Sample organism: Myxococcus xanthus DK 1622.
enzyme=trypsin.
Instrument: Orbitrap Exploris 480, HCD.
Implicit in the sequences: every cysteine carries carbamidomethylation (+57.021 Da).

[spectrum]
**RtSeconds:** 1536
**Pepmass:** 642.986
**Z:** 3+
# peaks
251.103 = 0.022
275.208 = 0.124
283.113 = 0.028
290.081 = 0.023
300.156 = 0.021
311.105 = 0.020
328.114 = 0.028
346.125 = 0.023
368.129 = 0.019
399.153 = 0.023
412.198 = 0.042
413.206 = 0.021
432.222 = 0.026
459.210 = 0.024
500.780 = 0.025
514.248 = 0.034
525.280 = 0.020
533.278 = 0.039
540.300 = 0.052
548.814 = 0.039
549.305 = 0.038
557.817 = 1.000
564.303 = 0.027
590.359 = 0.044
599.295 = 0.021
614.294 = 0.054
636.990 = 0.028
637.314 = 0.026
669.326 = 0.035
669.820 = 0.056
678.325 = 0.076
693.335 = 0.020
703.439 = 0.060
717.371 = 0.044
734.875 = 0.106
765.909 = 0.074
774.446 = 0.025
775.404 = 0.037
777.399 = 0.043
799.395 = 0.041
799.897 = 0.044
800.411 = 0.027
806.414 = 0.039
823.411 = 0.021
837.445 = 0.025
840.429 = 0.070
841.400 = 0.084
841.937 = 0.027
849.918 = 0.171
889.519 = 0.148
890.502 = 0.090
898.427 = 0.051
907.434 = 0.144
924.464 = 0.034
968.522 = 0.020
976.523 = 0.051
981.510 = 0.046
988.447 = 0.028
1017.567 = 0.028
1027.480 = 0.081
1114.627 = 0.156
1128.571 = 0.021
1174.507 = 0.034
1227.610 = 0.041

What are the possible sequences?
- IDTELQSLHDELTAADR: near certain

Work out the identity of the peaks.
432.22	y4
533.28	y5
775.40	y7
1027.48	y9
514.25	y9²⁺
1227.61	y11
614.29	y11²⁺
678.33	y12²⁺
734.88	y13²⁺
799.40	y14²⁺
849.92	y15²⁺
907.43	y16²⁺
459.21	b4
669.33	y12-H2O²⁺
669.82	y12-NH3²⁺
841.40	y15-NH3²⁺
898.43	y16-H2O²⁺
636.99	precursor-H2O³⁺
637.31	precursor-NH3³⁺
328.11	internal DTE-H2O
346.13	internal DTE
799.90	y14²⁺+i

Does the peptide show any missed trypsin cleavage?
Zero missed sites.

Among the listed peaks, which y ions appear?
y4, y5, y7, y9, y11, y12, y13, y14, y15 and y16.